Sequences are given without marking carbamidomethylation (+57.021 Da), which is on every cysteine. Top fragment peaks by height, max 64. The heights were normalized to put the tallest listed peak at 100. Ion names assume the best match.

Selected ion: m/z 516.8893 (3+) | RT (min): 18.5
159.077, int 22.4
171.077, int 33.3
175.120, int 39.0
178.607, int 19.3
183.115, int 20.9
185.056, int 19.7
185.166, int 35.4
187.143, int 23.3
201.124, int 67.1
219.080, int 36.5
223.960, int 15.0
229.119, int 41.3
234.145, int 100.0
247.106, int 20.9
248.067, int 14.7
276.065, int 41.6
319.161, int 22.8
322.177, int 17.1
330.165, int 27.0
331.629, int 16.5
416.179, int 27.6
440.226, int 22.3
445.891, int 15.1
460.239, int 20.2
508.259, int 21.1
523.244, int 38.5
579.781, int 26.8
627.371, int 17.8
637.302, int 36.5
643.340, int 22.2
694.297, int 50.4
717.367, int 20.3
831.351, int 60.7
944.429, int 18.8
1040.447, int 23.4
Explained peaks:
234.145 → y_2
248.067 → a_2
276.065 → b_2
330.165 → int. DIT
416.179 → y_7^2
523.244 → y_9^2
579.781 → y_10^2
637.302 → y_11^2
694.297 → y_6
831.351 → y_7
944.429 → y_8
Match: DCDITLHDTEDSK 99%
PTMs: only the fixed ones
Formula: C61H97N17O28S
Bond coverage: 7 of 12
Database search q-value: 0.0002
Observed mass: 1547.646 Da
Residues whose order the peaks leave open: D1-C2, D8-D11, S12-K13

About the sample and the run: Conditions of this sample: organism: Plasmodium falciparum; strain: NF54; extract: streptavidin pull-down of biotinylated proteins; method: nanoLC-MS/MS Orbitrap Exploris 480 DDA positive mode. Digestion protease: trypsin. The fragments were produced by HCD.